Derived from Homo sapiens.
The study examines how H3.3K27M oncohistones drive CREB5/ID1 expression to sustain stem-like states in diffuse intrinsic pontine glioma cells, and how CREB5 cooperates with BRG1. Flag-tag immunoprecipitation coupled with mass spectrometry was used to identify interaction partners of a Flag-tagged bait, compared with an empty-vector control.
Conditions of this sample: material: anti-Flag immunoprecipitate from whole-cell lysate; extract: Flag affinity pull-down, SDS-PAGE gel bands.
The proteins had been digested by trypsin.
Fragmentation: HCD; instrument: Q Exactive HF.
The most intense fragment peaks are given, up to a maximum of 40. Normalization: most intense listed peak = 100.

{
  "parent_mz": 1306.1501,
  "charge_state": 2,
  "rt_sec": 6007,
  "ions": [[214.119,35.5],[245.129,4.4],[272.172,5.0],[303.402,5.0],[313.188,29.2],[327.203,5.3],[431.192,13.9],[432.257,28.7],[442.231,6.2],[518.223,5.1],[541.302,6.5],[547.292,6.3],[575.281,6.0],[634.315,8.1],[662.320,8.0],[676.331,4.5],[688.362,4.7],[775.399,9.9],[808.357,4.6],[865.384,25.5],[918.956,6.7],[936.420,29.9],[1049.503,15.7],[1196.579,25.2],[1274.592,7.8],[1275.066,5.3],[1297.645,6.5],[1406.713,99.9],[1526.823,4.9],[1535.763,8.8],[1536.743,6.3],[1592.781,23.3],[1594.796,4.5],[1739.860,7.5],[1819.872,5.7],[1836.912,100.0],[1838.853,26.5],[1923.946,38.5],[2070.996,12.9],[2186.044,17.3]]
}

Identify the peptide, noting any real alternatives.
1. VNVIDFSPFGEPIFLAGC(pam)SDGSIR (prob. 0.99)

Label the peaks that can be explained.
432.257  y4
547.292  y5
634.315  y6
808.357  y7
865.384  y8
936.420  y9
1049.503  y10
1196.579  y11
1406.713  y13
1535.763  y14
1592.781  y15
1739.860  y16
1836.912  y17
918.956  y17^2
1923.946  y18
2070.996  y19
2186.044  y20
214.119  b2
313.188  b3
541.302  b5
688.362  b6
775.399  b7
1819.872  y17-NH3
1297.645  p-NH3^2
245.129  internal-PF
327.203  internal-NVI
431.192  internal-PFGE
442.231  internal-NVID